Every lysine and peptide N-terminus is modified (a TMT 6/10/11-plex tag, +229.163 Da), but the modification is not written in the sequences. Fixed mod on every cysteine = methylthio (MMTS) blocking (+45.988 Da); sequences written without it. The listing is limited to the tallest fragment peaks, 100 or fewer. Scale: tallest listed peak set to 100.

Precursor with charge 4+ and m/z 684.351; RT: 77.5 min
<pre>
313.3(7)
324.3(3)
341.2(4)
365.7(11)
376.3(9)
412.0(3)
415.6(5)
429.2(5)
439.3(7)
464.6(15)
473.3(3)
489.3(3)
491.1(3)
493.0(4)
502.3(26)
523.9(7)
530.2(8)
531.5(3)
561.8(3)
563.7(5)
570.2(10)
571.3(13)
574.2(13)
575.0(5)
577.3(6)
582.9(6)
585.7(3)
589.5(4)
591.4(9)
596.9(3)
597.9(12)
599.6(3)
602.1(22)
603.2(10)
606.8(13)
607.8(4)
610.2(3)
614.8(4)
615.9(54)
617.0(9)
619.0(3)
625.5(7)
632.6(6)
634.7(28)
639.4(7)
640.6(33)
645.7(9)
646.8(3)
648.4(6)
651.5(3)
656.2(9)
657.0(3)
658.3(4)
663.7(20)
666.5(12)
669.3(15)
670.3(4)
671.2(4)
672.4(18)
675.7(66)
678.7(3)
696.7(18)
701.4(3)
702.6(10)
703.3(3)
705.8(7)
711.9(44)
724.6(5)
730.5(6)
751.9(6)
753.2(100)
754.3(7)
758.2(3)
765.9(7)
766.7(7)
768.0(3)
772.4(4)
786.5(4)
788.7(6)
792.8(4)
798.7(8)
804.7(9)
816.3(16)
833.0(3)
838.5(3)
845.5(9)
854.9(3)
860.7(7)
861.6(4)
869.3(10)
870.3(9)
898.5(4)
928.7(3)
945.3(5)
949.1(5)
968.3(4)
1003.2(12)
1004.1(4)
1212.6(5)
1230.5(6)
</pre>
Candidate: KFHYLPFLPSTEDVYDCR, 0.98
Formula: C121[13C]8H190N26[15N]2O33S2
Theoretical neutral mass: 2733.3701 Da
Share of listed intensity explained: 37%
Bonds covered: 9 of 17
Protein match: HLA class II histocompatibility antigen, DR alpha chain (HLA-DRA, P01903)
Position in protein: 172-189
Taxon: Homo sapiens
Observed mass: 2733.375 Da
Marked peaks: y3+ (439.3) | y4+ (602.1) | y4+ M+1 (603.2) | y10-H2O++ (606.8) | y10++ (615.9) | b12+++ (640.6) | y11++ (672.4) | b7++ (696.7) | y5+ (701.4) | b14+++ (711.9) | b8++ (753.2) | b16+++ (804.7) | y6+ (816.3) | b10++ (845.5) | y7+ (945.3) | y10+ (1230.5)

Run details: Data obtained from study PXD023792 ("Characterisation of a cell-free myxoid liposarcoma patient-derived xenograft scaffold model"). The sample was prepared from Homo sapiens. Conditions of this sample: material: decellularised tumour scaffold; clinical group: myxoid liposarcoma. Cleavage enzyme: trypsin. MS instrument: Orbitrap Fusion | fragmentation: CID. Expect fragment mass errors of up to 0.5 m/z.